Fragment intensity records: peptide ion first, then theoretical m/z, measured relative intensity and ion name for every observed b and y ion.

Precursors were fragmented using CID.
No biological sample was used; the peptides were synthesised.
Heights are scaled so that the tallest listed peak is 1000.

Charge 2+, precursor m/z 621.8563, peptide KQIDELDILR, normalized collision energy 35
257.16 / 30 (b2); 288.20 / 140 (y2); 370.24 / 40 (b3); 401.29 / 1000 (y3); 485.27 / 150 (b4); 516.31 / 70 (y4)
534.80 / 10 (b9^2); 557.81 / 50 (y9^2); 629.40 / 50 (y5); 727.40 / 40 (b6); 758.44 / 200 (y6); 842.43 / 700 (b7)
873.47 / 180 (y7); 955.51 / 20 (b8); 986.55 / 250 (y8); 1114.61 / 220 (y9)

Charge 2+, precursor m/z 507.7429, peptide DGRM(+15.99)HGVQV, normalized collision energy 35
246.14 / 90 (y2); 329.16 / 10 (b3); 335.64 / 150 (b6^2); 345.21 / 20 (y3); 385.17 / 110 (b7^2); 402.23 / 20 (y4)
421.72 / 10 (y7^2); 449.20 / 1000 (b8^2); 450.23 / 450 (y8^2); 476.19 / 640 (b4); 539.29 / 20 (y5); 613.25 / 140 (b5)
670.27 / 80 (b6); 769.34 / 320 (b7)

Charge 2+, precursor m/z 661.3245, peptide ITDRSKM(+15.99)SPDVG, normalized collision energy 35
215.14 / 22 (b2); 387.19 / 133 (y4); 468.23 / 44 (b8^2); 474.22 / 67 (y5); 486.27 / 67 (b4); 496.75 / 133 (y9^2)
516.76 / 67 (b9^2); 554.26 / 44 (y10^2); 573.30 / 44 (b5); 574.27 / 1000 (b10^2); 604.78 / 89 (y11^2); 621.25 / 133 (y6)
623.81 / 511 (b11^2); 701.39 / 156 (b6); 836.38 / 44 (y8); 848.43 / 156 (b7); 935.46 / 133 (b8); 1032.51 / 22 (b9)

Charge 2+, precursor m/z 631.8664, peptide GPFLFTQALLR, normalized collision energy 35
288.20 / 140 (y2); 302.15 / 210 (b3); 401.29 / 140 (y3); 415.23 / 170 (b4); 472.32 / 230 (y4); 481.30 / 10 (y8^2)
554.83 / 60 (y9^2); 562.30 / 290 (b5); 600.38 / 320 (y5); 603.36 / 150 (y10^2); 663.35 / 80 (b6); 701.43 / 620 (y6)
791.41 / 60 (b7); 848.50 / 1000 (y7); 862.45 / 60 (b8); 961.58 / 300 (y8); 975.53 / 140 (b9); 1088.61 / 130 (b10)
1108.65 / 70 (y9)

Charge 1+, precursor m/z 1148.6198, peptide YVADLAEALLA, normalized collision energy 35
516.30 / 10 (y5); 562.29 / 10 (b5); 633.32 / 20 (b6); 815.45 / 30 (y8); 833.40 / 140 (b8); 946.49 / 590 (b9)
985.56 / 30 (y10); 1059.57 / 1000 (b10)